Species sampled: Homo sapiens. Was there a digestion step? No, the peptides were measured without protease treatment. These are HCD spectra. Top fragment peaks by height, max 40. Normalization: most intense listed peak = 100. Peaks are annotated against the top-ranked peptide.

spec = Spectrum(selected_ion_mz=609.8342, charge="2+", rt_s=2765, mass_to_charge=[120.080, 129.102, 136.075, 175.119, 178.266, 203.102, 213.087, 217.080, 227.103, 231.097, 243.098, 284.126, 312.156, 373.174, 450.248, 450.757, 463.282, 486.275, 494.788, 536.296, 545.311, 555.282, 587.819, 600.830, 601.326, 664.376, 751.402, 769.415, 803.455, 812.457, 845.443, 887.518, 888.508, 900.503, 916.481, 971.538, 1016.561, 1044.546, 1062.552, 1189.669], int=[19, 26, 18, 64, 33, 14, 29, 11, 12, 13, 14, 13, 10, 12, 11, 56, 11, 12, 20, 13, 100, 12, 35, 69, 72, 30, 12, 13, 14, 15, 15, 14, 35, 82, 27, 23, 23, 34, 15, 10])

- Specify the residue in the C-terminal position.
  Arginine (R)

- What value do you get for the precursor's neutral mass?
  In daltons, 1217.654, from (m/z − 1.00728) × 2.

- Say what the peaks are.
  F immonium 120.080, y1 175.119, a2 203.102, b2-H2O 213.087, b2 231.097, b3-H2O 284.126, y3 450.248, y7-NH3^2 450.757, y8-NH3^2 486.275, y8^2 494.788, y9-H2O^2 536.296, y9^2 545.311, b5 555.282, prec-H2O^2 600.830, prec-NH3^2 601.326, y5 664.376, b7-H2O 751.402, b7 769.415, y6-NH3 803.455, y7-NH3 900.503, b8 916.481, y8-NH3 971.538, b9 1044.546

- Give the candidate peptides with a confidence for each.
  ETAPRTIFQR
Probability correct: 99%

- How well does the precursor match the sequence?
  m/z calculated: 609.8331. Resulting error: +1.8 ppm.

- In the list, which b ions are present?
  b2, b5, b7, b8 and b9.

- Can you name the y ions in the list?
  y1, y3, y5, y8 and y9.